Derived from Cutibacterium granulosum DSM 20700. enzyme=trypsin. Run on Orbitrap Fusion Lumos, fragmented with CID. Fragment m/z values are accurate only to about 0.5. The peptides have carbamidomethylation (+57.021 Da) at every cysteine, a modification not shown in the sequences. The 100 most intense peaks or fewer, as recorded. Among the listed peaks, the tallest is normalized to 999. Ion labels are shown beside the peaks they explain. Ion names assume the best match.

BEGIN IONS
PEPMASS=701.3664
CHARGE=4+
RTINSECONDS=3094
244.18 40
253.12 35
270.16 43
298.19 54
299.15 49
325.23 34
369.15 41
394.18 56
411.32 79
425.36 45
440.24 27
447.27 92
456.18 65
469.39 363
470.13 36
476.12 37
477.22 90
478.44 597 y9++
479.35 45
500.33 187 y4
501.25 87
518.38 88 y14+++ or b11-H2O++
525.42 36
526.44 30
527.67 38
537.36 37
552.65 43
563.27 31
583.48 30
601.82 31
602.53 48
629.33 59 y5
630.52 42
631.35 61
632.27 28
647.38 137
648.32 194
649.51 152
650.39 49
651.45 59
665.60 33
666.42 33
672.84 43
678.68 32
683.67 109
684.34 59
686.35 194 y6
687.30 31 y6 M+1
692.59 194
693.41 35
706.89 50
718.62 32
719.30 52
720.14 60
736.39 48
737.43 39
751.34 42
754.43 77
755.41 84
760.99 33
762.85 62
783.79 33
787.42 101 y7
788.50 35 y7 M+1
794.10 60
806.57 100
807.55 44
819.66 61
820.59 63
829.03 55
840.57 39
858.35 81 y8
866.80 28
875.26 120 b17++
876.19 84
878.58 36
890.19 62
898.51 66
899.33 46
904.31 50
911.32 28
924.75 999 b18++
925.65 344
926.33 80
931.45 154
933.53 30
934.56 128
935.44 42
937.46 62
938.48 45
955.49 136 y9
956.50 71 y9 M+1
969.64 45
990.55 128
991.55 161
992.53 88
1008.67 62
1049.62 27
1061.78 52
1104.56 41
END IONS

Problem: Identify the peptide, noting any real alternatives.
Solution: {"AGLAHQGFDVGPTRLPMVPATGEPVER": "99%"}

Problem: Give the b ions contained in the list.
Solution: b17 and b18.

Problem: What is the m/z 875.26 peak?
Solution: What appears at m/z 875.26 is b17++, namely the first 17 residues (AGLAHQGFDVGPTRLPM), charge 2+.

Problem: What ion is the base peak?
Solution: m/z: 924.75 | Ion: b18++ | Description: the first 18 residues (AGLAHQGFDVGPTRLPMV), charge 2+